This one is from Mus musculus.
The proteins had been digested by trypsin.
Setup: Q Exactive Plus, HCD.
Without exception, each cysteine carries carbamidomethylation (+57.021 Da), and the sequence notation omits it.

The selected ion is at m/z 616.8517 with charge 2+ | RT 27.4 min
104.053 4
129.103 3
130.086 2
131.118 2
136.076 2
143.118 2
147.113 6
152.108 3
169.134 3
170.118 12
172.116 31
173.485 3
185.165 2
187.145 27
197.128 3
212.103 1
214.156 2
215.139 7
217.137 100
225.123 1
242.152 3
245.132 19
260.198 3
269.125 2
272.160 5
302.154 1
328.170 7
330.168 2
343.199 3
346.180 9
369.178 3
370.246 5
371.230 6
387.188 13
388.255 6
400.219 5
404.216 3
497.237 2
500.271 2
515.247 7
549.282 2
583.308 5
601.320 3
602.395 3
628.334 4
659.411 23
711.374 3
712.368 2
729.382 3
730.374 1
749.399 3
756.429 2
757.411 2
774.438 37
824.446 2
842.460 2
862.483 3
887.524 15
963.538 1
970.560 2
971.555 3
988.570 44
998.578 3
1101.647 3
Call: MITIDGK[hydroxyisobutyryl]QIK [good]
Chemical formula: C54H97N13O17S | Calculated monoisotopic mass: 1231.6846 Da | Bond coverage: 9 of 9 | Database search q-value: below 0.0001 | Protein: Ras-related protein Rab-2A (Rab2a, P53994) | Organism: Mus musculus | Stretches of unproven order: none
Peak labels: a2 = 217.137, y8 = 988.570, y6 = 774.438, int(IT-28) = 187.145, y5 = 659.411, b2 = 245.132, y7 = 887.524, int(DGK[hydroxyisobutyryl]) = 387.188, b3 = 346.180, b3-18 = 328.170, int(IT) = 215.139, int(DGK[hydroxyisobutyryl]Q) = 515.247, y3 = 388.255, y1 = 147.113, y3-17 = 371.230, int(GK[hydroxyisobutyryl]) = 272.160, y3-18 = 370.246, int(GK[hydroxyisobutyryl]Q) = 400.219, Imm-M = 104.053, y9 = 1101.647, int(IT-18) = 197.128, y1-18 = 129.103, y2 = 260.198, y4 = 602.395, int(QI) = 242.152, y8-18 M+1 = 971.555, int(K[hydroxyisobutyryl]Q) = 343.199, y8-18 = 970.560, int(TID) = 330.168, y6-18 = 756.429, y1-17 = 130.086, int(QI-28) = 214.156, y6-17 = 757.411, int(IDGK[hydroxyisobutyryl]) = 500.271